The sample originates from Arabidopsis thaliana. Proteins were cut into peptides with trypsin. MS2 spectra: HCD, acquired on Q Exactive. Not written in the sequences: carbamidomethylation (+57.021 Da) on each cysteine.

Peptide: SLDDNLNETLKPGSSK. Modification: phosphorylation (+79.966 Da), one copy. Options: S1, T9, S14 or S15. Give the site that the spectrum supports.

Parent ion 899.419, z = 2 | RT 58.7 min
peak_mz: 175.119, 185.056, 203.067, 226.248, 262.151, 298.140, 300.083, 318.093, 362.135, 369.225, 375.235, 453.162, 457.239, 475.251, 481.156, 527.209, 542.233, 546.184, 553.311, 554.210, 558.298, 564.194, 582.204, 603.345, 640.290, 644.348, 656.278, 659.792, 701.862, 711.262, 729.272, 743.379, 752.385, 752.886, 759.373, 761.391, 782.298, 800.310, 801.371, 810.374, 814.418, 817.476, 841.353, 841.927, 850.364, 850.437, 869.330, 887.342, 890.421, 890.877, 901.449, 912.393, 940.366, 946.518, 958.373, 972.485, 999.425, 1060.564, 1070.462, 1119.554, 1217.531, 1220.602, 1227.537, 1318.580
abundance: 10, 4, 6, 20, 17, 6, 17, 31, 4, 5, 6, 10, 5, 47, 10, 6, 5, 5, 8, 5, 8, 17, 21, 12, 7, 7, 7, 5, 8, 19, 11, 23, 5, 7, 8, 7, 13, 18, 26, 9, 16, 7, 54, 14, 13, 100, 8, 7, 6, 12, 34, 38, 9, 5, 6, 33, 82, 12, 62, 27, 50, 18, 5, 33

The modification sits at S1, so the peptide is S(+79.97)LDDNLNETLKPGSSK. The ions y13^2+ at 701.862, y14^2+ at 759.373 and y10 at 1060.564 fit S1 and not T9. Modification at S1 explains y5 at 475.251, y6 at 603.345 and y10 at 1060.564; modification at S14 does not. The assignment to S1 agrees with y5 at 475.251, y6 at 603.345 and y10 at 1060.564, while the assignment to S15 does not.

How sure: 0.99
Ion assignments: 475.251 y5 | 1060.564 y10 | 603.345 y6 | 701.862 y13^2+ | 759.373 y14^2+ | 817.476 y8 | 640.290 b6-H3PO4 | 644.348 y12^2+ | 527.209 b5-H3PO4 | 298.140 b3-H3PO4 | 946.518 y9 | 457.239 y5-H2O